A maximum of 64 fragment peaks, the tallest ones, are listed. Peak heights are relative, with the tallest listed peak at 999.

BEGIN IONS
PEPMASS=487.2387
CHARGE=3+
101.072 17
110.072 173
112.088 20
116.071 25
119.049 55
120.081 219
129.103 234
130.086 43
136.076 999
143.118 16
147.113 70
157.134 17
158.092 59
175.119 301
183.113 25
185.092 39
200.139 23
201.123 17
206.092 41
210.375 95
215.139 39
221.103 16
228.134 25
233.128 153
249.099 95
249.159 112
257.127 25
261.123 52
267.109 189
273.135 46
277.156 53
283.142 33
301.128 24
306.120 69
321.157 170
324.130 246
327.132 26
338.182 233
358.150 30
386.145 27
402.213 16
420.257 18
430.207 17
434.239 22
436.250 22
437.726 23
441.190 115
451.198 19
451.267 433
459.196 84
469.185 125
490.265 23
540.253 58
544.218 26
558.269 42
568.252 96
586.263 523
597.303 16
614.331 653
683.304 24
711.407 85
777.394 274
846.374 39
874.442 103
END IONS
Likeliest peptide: EHGYVPYYLYR
Estimated confidence: 0.99
Alternative assignments: n/a
Mods: none; Theoretical neutral mass: 1458.6932 Da; Backbone bonds with an ion: 8 of 10; Taxon: Bacillus subtilis; Measured neutral mass: 1458.694 Da; Order not shown by the fragments: E1-H2, Y4-V5
Peaks accounted for: 110.072 is immonium H, 112.088 is immonium R-NH3, 136.076 is immonium Y, 158.092 is y1-NH3, 175.119 is y1, 233.128 is internal PY-CO, 249.099 is b2-H2O, 249.159 is internal YL-CO, 261.123 is internal PY, 267.109 is b2, 277.156 is internal YL, 306.120 is b3-H2O, 321.157 is y2-NH3, 324.130 is b3, 327.132 is internal YY, 338.182 is y2, 358.150 is internal HGY, 434.239 is y3-NH3, 437.726 is y6²⁺, 451.267 is y3, 469.185 is b4-H2O, 558.269 is a5, 568.252 is b5-H2O, 586.263 is b5, 597.303 is y9²⁺, 614.331 is y4, 777.394 is y5, 846.374 is b7, 874.442 is y6

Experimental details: Material from Bacillus subtilis subsp. subtilis str. 168 was analysed. Experimental condition: strain: 168. The proteins underwent trypsin digestion. Run on Q Exactive.